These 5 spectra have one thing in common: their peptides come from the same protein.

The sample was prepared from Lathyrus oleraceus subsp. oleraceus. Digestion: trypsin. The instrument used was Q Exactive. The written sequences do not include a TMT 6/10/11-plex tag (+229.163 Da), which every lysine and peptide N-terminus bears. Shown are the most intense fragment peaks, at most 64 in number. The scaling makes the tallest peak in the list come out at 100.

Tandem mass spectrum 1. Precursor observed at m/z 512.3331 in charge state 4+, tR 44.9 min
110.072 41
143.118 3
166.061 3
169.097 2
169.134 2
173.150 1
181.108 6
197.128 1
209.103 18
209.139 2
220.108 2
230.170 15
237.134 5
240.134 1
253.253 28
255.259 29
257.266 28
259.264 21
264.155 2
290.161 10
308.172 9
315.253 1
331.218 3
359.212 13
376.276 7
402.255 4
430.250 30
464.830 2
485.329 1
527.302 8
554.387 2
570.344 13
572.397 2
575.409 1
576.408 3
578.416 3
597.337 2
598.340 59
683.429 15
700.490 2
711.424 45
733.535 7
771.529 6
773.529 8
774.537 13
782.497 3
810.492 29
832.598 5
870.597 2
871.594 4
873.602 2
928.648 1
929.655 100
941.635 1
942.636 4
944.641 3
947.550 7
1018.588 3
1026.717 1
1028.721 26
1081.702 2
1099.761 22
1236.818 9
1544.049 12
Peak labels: y1 (376.276), y2 (733.535), y3 (832.598), y4 (929.655), y5 (1028.721), y6 (1099.761), y7 (1236.818), b1 (359.212), b2 (430.250), b3 (527.302), b4 (598.340), b5 (711.424), b6 (810.492), b7 (947.550), b8 (1018.588), a1 (331.218), a2 (402.255), a4 (570.344), a5 (683.429), a6 (782.497), int. AP (169.097), int. VP-CO (169.134), int. HA-CO (181.108), int. VP (197.128), int. HA (209.103), int. VH-CO (209.139), int. VH (237.134), int. APA (240.134), int. VHA (308.172), int. PVK (554.387), imm H (110.072), intact tag (230.170)
Top hit: EAPAIVHAVPVKK
How sure: 99%
Alternatives: none close

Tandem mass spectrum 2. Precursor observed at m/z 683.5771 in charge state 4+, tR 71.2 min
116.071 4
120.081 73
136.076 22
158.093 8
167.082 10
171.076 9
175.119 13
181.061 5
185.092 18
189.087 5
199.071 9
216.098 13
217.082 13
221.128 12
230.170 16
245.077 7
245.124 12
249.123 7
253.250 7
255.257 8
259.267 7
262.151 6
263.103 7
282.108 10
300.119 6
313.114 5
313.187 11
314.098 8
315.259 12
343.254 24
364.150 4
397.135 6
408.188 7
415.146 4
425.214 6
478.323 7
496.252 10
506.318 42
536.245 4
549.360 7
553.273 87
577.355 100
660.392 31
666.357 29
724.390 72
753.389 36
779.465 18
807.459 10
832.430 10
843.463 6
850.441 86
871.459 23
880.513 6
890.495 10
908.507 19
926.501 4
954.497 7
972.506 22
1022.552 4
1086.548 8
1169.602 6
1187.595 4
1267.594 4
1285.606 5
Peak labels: y1 (175.119), y2 (262.151), y3 (425.214), y4 (496.252), y5 (553.273), y6 (666.357), y7 (753.389), y8 (850.441), b1 (343.254), b2 (506.318), b3 (577.355), b4 (724.390), b5 (871.459), b6 (972.506), b7 (1086.548), b8 (1187.595), y1-NH3 (158.093), y2-NH3 (245.124), y3-NH3 (408.188), y5-NH3 (536.245), y8-H2O (832.430), b4-CH4SO (660.392), b5-CH4SO (807.459), b6-CH4SO (908.507), b6-H2O (954.497), b7-CH4SO (1022.552), b9-NH3 (1285.606), a1 (315.259), a2 (478.323), a3 (549.360), a5 (843.463), int. PS-H2O (167.082), int. ST-H2O (171.076), int. PS (185.092), int. ST (189.087), int. TD-H2O (199.071), int. TN (216.098), int. TD (217.082), int. FT-CO (221.128), int. DE (245.077), int. FT (249.123), int. FD (263.103), int. DPS-H2O (282.108), int. DPS (300.119), int. TFD (364.150), imm F (120.081), imm Y (136.076), intact tag (230.170)
Top hit: IYAM[Oxidation]FTNTDESTFDPSIGAYSR
How sure: 99%
Alternatives: none close

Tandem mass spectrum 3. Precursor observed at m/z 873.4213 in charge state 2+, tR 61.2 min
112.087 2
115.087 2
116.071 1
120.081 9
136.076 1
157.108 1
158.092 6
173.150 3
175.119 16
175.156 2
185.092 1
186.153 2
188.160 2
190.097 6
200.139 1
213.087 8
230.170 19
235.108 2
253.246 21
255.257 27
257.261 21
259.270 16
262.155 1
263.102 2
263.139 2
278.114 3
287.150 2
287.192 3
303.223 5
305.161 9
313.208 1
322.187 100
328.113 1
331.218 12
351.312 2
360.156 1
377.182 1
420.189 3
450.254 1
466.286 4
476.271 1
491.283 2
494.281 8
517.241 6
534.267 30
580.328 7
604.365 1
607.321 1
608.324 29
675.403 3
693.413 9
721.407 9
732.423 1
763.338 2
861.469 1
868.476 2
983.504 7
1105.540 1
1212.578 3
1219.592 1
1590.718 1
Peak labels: y1 (175.119), y2 (322.187), y4 (534.267), y6 (763.338), b1 (331.218), b2 (494.281), b3 (608.324), b4 (721.407), b5 (868.476), b6 (983.504), b8 (1212.578), y1-H2O (157.108), y1-NH3 (158.092), y2-NH3 (305.161), y3-NH3 (420.189), y4-NH3 (517.241), b2-H2O (476.271), a1 (303.223), a2 (466.286), a3 (580.328), a4 (693.413), int. DP-CO (185.092), int. DP (213.087), int. FD-CO (235.108), int. FD (263.102), int. YN (278.114), int. DPD (328.113), int. PDF (360.156), imm R-NH3 (112.087), imm F (120.081), imm Y (136.076), intact tag (230.170)
Top hit: TYNIFDNDPDFR
How sure: 99%
Alternatives: none close

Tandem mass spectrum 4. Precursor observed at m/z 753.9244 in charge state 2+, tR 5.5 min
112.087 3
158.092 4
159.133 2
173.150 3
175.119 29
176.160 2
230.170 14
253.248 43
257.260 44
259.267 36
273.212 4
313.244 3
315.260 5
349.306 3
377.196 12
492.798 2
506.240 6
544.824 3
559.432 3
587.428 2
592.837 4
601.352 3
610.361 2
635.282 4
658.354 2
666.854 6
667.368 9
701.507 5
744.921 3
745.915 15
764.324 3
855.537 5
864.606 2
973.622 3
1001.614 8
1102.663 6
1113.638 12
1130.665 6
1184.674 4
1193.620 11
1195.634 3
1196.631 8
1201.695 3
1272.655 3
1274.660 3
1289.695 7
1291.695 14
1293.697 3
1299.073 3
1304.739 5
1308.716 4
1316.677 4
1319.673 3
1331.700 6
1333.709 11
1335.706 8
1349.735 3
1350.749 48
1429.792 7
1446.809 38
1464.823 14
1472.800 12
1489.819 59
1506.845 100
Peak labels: y1 (175.119), y3 (377.196), y4 (506.240), y5 (635.282), y6 (764.324), b1 (587.428), b4 (1001.614), b5 (1130.665), b6 (1201.695), b6^2+ (601.352), y1-NH3 (158.092), b4-NH3^2+ (492.798), b5-NH3 (1113.638), b6-NH3 (1184.674), b6-NH3^2+ (592.837), b7-NH3^2+ (658.354), a1 (559.432), a4 (973.622), a5 (1102.663), p-H2O^2+ (744.921), p (1506.845), imm R-NH3 (112.087), intact tag (230.170)
Top hit: KREEEAMR
How sure: 99%
Alternatives: none close

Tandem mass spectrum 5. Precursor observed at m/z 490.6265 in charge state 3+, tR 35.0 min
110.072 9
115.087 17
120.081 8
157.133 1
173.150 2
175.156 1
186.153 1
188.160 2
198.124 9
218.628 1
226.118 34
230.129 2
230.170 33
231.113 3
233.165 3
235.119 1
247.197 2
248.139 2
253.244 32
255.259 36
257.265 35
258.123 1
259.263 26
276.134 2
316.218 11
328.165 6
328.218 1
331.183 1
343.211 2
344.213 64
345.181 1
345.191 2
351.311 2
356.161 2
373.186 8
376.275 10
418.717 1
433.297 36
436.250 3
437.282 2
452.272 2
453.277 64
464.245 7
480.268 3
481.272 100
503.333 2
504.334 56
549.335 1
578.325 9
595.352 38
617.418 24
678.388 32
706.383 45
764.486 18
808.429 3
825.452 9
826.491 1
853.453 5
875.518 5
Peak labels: y1 (376.275), y2 (433.297), y3 (504.334), y4 (617.418), y5 (764.486), b1 (344.213), b2 (481.272), b3 (578.325), b4 (706.383), b5 (853.453), y6-NH3 (875.518), b2-NH3 (464.245), b4-NH3^2+ (345.181), b5-NH3^2+ (418.717), a1 (316.218), a2 (453.277), a4 (678.388), a5 (825.452), int. PQ-CO (198.124), int. PQ (226.118), int. HP (235.119), int. QF-CO (248.139), int. QF (276.134), int. PQF (373.186), imm H (110.072), imm F (120.081), intact tag (230.170)
Top hit: NHPQFLAGK
How sure: 99%
Alternatives: none close

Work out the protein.
Cupin type-1 domain-containing protein (KIW84_024656, A0A9D5BCZ9, Pisum sativum).

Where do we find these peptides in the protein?
IYAMFTNTDESTFDPSIGAYSR (152-173), EAPAIVHAVPVKK (205-217), TYNIFDNDPDFR (244-255), NHPQFLAGK (366-374), KREEEAMR (584-591).

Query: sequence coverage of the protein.
Coverage: 64 of 822 residues, 8%.